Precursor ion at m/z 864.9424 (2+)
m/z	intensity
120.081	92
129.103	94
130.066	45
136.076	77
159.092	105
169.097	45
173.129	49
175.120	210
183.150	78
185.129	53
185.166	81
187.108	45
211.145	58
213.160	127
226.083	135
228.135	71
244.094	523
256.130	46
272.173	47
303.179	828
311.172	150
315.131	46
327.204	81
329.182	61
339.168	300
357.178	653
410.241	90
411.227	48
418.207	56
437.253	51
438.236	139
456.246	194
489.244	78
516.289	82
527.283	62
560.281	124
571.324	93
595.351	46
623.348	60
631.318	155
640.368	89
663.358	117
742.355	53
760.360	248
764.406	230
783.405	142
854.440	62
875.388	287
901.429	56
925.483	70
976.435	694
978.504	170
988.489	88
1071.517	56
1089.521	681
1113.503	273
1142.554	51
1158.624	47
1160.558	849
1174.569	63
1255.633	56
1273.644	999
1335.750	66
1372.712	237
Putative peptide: ENLVLALTDEAAADQR
Certainty: near certain, 99%
Modifications: none
Molecular formula: C72H121N21O28
Monoisotopic mass: 1727.8690 Da
Error: +0.7 ppm
Intensity explained: 75%
Protein: tRNA pseudouridine synthase D (truD, A0ABY3ZDG3)
Location: 18-33
Organism: Streptomyces rimosus
Order not fixed by the main ion series: E1-N2
Fragment annotation: {"y1": 175.12, "y2": 303.18, "y3": 418.21, "y4": 489.24, "y5": 560.28, "y6": 631.32, "y7": 760.36, "y8": 875.39, "y9": 976.44, "y10": 1089.52, "y11": 1160.56, "y12": 1273.64, "y13": 1372.71, "b2": 244.09, "b3": 357.18, "b4": 456.25, "b6": 640.37, "y7-18": 742.36, "y10-18": 1071.52, "y11-18": 1142.55, "y12-18": 1255.63, "b2-18": 226.08, "b3-18": 339.17, "b4-18": 438.24, "b6-17": 623.35, "a3": 329.18, "LA internal": 185.13, "LV-28 internal": 185.17, "LV internal": 213.16, "NL internal": 228.14, "ADQ internal": 315.13, "NLV internal": 327.20}

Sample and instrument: organism=Streptomyces rimosus subsp. rimosus. Protease used: trypsin. Acquisition was done on Q Exactive HF. Note that fragments of known charge are reported as if singly charged.